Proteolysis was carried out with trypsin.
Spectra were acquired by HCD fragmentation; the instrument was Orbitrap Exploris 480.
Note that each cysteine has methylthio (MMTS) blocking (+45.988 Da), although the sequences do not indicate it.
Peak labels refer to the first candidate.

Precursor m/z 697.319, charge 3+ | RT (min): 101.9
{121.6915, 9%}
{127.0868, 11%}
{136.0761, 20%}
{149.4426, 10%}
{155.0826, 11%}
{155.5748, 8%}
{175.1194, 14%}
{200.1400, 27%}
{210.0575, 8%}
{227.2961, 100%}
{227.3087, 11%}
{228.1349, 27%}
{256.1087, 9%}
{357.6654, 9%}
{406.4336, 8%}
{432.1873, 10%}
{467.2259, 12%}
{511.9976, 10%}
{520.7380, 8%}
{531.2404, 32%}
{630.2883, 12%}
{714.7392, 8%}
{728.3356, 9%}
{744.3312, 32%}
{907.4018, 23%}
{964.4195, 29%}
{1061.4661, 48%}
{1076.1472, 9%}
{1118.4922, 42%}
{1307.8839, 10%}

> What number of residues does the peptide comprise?
Residue count: 18.

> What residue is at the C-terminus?
R = arginine.

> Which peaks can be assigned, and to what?
internal GP-CO at 127.0868, imm(Y) at 136.0761, internal GP at 155.0826, y1 at 175.1194, a2 at 200.1400, b2 at 228.1349, internal PGYN at 432.1873, y3 at 467.2259, y8²⁺ at 531.2404, y4 at 630.2883, b7 at 728.3356, y5 at 744.3312, y6 at 907.4018, y7 at 964.4195, y8 at 1061.4661, y9 at 1118.4922

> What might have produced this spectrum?
1. NLEAWGGLMGPGYNYYER - 99%

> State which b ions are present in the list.
b2 and b7.

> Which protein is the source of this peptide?
PLAT domain-containing protein 2 (PLAT2, Q9SIE7), residues 67 to 84 (other genes whose proteins hold it: 1).